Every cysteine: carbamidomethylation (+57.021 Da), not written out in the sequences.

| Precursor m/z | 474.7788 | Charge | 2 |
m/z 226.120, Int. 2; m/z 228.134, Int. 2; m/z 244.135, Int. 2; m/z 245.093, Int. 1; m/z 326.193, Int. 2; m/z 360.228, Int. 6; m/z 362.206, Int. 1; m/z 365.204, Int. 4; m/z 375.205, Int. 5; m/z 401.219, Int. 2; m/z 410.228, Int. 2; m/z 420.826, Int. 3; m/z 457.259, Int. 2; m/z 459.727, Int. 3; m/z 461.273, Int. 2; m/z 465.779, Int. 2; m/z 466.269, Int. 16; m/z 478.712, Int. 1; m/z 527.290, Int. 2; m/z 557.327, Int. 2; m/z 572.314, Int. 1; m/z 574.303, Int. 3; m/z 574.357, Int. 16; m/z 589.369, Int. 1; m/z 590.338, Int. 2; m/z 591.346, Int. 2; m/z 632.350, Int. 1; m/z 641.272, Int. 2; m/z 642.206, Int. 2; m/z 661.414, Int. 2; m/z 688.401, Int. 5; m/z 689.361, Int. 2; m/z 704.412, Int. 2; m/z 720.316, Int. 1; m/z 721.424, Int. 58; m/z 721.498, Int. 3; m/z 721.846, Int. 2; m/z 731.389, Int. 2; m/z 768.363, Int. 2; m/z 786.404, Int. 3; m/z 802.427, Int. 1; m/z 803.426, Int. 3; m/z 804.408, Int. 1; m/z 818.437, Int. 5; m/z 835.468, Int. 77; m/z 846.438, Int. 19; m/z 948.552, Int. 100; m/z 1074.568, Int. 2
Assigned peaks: 360.228 y3 +VNK; 574.357 y4 +K(+86.04); 721.424 y5 +F; 835.468 y6 +N; 228.134 b2 +IN; 375.205 b3 +F; 688.401 b5 +K(+86.04)V; 557.327 y4-17; 818.437 y6-17; 572.314 b4-17; 465.779 parent-18^2; 466.269 parent-17^2; 948.552 parent; 362.206 internal FK(+86.04); 461.273 internal FK(+86.04)V
Leading candidate: INFK(+86.04)VNK (more likely than not, 75%); LNFIQVSK (less likely, 15%)
The evidence is split between these peptides.
Observed mass: 947.543 Da

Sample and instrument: The material is from Mus musculus. Sample details: material: kidney. Digestion protease: trypsin. Run on timsTOF Pro. Peaks come from MaxQuant's processed lists, in which most multiply charged fragments are given as 1+.